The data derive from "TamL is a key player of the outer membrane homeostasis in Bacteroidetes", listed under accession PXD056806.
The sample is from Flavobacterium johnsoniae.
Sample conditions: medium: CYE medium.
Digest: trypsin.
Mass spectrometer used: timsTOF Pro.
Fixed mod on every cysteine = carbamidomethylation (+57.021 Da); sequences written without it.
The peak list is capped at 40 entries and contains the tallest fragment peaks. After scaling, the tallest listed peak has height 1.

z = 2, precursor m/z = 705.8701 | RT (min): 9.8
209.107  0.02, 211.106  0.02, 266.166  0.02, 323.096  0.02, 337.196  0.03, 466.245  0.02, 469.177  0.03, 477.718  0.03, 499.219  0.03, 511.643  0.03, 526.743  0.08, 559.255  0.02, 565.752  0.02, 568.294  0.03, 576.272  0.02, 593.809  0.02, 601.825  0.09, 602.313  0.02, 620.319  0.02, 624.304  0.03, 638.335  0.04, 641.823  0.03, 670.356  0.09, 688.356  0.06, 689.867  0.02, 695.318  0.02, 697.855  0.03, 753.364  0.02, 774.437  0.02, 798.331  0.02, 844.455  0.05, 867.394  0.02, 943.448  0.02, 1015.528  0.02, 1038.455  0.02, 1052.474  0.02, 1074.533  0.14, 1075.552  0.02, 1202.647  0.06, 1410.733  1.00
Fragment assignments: 209.107 -> b2, 337.196 -> b3, 466.245 -> b4, 526.743 -> b11^2, 576.272 -> b12^2, 601.825 -> y12^2, 620.319 -> b6-H2O, 624.304 -> b13-NH3^2, 638.335 -> b6, 670.356 -> y13^2, 844.455 -> y9, 867.394 -> b8, 1052.474 -> b11, 1074.533 -> y11, 1202.647 -> y12, 1410.733 -> p
Matches: {"AHKETANDGAGVLK": "near certain, 99%"}
PTMs: none
Elemental formula: C59H99N19O21
Monoisotopic mass: 1409.7263 Da
Bond coverage: 9 of 13
Observed mass: 1409.726 Da